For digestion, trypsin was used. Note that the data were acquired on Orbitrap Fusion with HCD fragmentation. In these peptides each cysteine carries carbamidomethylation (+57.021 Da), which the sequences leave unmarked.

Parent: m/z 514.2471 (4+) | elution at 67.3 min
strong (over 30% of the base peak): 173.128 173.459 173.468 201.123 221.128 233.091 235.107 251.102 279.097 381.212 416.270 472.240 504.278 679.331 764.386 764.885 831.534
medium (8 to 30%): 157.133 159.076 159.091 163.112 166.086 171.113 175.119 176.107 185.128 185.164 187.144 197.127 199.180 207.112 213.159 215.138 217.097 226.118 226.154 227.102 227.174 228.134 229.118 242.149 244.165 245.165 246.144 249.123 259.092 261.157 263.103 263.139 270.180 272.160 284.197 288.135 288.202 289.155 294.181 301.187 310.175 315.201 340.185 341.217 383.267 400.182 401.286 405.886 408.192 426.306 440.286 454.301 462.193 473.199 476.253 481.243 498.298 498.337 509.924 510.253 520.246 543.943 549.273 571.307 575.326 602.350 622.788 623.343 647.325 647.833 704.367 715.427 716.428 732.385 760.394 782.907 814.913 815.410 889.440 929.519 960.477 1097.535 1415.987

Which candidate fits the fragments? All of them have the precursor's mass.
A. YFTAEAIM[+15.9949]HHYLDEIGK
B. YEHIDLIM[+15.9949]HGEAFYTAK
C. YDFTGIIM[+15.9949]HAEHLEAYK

C.

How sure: 99%
Ions assigned:
251.102 a2
279.097 b2
310.175 y2
381.212 y3
509.924 y13+++
510.253 y4
549.273 y9++
622.788 y10++
623.343 y5
679.331 y11++
732.385 y13-CH4SO++
760.394 y6
764.386 y13++
764.885 y13++ 13C
782.907 y14-CH4SO++
814.913 y14++
889.440 y7
960.477 y8
1097.535 y9